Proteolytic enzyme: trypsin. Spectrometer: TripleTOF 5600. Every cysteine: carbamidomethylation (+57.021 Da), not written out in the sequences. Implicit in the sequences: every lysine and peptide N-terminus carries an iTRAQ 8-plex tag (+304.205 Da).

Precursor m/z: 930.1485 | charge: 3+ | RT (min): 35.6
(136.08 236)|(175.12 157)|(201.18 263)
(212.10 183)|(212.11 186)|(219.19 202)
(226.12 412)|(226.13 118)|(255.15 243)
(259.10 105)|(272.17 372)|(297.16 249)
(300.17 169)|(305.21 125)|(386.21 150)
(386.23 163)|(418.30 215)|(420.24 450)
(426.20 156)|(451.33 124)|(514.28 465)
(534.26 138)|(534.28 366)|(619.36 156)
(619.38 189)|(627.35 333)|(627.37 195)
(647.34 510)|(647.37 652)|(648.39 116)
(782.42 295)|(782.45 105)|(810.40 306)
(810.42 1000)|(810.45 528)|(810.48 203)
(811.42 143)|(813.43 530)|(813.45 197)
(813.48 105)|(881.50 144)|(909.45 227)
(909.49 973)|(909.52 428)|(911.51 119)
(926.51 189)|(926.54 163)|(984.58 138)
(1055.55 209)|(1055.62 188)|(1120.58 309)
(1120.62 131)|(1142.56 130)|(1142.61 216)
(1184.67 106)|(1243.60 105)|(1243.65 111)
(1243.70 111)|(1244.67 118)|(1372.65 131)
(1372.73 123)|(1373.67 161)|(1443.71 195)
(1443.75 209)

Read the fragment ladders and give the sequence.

The precursor at m/z 930.1485, charge 3+, has a neutral mass of 2787.424 Da.

Beginning at water plus a proton (19.018), read the y ions from the C-terminus:
y1 175.12: +156.10 = R
y2 272.17: +97.05 = P
y3 386.21: +114.04 = N
y4 514.28: +128.07 = Q
y5 627.35: +113.07 = L/I
y6 813.43: +186.08 = W
y7 926.51: +113.08 = L/I
y8 1055.55: +129.04 = E
y? 1243.65: +188.10 = a stretch that the mass alone does not identify
Interval from the last y ion to the full peptide (MH+): 1544.78 = a stretch that the mass alone does not identify

We read the b series from the N-terminus, starting from a proton (1.007):
b1 420.24: +419.23 = D with the terminal +304.21
b2 534.28: +114.04 = N
b3 647.37: +113.09 = L/I
b4 810.42: +163.05 = Y
b5 909.49: +99.07 = V
b7 1120.58: +211.09 = a gap (could be N + P, in either order)

From b 1120.58, y 1243.65 and the neutral mass: 425.21 = a stretch that the mass alone does not identify

Partial sequence: DNLYV{211.09}{425.21}{188.10}ELWLQNPR. Any L could be I.

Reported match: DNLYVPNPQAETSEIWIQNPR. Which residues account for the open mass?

- PN: calculated 211.096, observed 211.09
- PQAE: calculated 425.191, observed 425.21
- TS: calculated 188.080, observed 188.10
The peptide's calculated mass is 2787.413 Da.

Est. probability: 99%
Peak assignments: 136.08 -> immonium Y; 175.12 -> y1; 226.12 -> internal PQ; 255.15 -> y2-NH3; 272.17 -> y2; 300.17 -> internal IW; 305.21 -> tag ion; 386.21 -> y3; 420.24 -> b1; 514.28 -> y4; 534.28 -> b2; 619.38 -> a3; 627.35 -> y5; 647.37 -> b3; 810.42 -> b4; 813.43 -> y6; 881.50 -> a5; 909.49 -> b5; 926.51 -> y7; 1055.55 -> y8; 1120.58 -> b7; 1142.61 -> y9; 1243.65 -> y10; 1443.71 -> y12